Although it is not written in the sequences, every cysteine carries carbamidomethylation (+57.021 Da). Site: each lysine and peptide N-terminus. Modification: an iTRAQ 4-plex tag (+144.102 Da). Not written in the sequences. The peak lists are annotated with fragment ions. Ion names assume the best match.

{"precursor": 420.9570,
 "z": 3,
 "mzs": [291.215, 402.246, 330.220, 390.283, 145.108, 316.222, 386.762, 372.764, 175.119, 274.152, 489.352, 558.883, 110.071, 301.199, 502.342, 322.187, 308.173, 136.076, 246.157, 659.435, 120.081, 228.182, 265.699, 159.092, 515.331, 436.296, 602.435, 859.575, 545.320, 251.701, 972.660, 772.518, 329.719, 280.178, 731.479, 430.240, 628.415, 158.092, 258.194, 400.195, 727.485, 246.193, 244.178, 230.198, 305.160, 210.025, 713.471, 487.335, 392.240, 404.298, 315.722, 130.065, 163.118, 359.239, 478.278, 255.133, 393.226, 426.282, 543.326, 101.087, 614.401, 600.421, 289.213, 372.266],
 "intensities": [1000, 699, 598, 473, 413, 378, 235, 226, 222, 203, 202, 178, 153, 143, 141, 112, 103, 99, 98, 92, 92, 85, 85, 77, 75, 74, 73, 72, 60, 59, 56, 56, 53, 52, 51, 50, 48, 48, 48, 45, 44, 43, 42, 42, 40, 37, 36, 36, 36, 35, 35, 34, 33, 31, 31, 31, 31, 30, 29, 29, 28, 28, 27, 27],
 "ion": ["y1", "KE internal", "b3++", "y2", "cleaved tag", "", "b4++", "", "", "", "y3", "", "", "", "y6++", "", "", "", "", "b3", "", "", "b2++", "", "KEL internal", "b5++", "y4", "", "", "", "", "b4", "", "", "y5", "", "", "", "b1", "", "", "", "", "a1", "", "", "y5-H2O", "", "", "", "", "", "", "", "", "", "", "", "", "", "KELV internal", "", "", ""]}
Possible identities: {"IKELVVK": "secure, 99%"}
Formula: C51[13C]9H109N12[15N]3O13 | Theoretical neutral mass: 1259.8542 Da | Explained intensity: 56% | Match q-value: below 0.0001 | Protein match: ATP-dependent 6-phosphofructokinase, platelet type (Pfkp, Q9WUA3) | Location: 287-293 | Species: Mus musculus | Stretches of unproven order: none

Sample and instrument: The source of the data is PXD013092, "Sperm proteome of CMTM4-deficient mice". Taxonomy: Mus musculus. Sample conditions: material: sperm; itraq mix: Cmtm4 knockout and wild type. Proteins were digested with trypsin. These spectra were measured on Q Exactive.